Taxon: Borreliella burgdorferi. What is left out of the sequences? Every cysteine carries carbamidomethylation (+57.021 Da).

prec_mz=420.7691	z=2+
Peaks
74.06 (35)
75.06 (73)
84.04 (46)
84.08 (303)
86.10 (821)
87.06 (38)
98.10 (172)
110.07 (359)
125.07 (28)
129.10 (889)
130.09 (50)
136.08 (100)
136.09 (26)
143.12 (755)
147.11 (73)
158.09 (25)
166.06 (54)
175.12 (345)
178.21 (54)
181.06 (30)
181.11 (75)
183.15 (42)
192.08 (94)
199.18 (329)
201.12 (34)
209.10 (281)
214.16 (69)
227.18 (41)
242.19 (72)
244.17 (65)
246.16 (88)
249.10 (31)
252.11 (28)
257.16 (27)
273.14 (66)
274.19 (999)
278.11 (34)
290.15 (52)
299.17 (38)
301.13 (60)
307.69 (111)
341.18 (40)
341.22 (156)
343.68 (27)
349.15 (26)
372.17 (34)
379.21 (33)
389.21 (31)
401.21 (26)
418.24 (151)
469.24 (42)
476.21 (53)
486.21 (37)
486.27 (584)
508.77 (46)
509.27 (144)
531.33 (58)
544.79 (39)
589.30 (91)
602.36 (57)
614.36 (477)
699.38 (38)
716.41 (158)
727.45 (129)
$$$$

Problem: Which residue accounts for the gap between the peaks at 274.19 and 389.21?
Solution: Gap 115.02: asparagine (N) with deamidation, residue mass 115.03.

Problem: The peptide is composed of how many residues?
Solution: 7 amino acid residues.

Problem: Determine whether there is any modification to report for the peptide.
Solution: Yes, the peptide bears deamidation on N5.

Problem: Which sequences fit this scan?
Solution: KILPN[Deamidated]RV
Match confidence: firm
Also possible: none found

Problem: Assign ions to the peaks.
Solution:
* 84.08 = K-NH3 immonium
* 86.10 = L/I immonium
* 242.19 = b2
* 257.16 = y2-NH3
* 274.19 = y2
* 389.21 = y3
* 469.24 = y4-NH3
* 486.27 = y4